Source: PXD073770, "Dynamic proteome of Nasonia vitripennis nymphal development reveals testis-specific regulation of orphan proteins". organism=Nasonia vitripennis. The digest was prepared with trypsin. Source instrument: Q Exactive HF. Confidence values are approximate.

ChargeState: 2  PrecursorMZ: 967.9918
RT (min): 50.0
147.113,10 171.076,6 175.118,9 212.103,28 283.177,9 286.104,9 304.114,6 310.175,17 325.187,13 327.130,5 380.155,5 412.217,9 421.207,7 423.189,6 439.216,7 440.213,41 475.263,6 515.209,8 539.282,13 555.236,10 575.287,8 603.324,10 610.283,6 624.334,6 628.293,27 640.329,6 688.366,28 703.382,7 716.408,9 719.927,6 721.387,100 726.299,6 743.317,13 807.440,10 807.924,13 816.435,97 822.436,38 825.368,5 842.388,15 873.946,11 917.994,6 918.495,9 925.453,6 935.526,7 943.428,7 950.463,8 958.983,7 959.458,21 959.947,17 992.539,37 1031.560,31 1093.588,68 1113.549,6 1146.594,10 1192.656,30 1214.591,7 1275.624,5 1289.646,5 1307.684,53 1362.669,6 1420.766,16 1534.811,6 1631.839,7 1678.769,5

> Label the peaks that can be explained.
{"147.113": "y1", "171.076": "b2-18", "212.103": "int PN", "283.177": "int PGK", "286.104": "b3-18", "304.114": "b3", "310.175": "y2", "325.187": "int PNL", "327.130": "int DPN", "412.217": "int PGKE", "421.207": "y3-18", "439.216": "y3", "440.213": "int DPNL", "515.209": "b5", "539.282": "int PNLDV", "610.283": "b6-18", "624.334": "y5", "628.293": "b6", "640.329": "int PNLDVT", "703.382": "y6-18", "721.387": "y6", "726.299": "b7-17", "743.317": "b7", "807.924": "y15-17^2+", "816.435": "y15^2+", "822.436": "y7", "825.368": "b8-17", "842.388": "b8", "873.946": "y16^2+", "918.495": "y8-17", "935.526": "y8", "943.428": "b9", "958.983": "prec-18^2+", "992.539": "y9", "1093.588": "y10", "1113.549": "b11", "1192.656": "y11", "1214.591": "b12", "1307.684": "y12", "1420.766": "y13", "1534.811": "y14"}

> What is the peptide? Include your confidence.
STDPNLDVTGLTPGKEYK
Match probability: 99%
Looks chimeric with: QESDNSEDPAFIQSVNR, charge 2, m/z 968.44; its peaks: y1 175.118, y4 475.263, y5 603.324, y6 716.408, y9 1031.560, y10 1146.594, y11 1275.624, y12 1362.669, y15 1678.769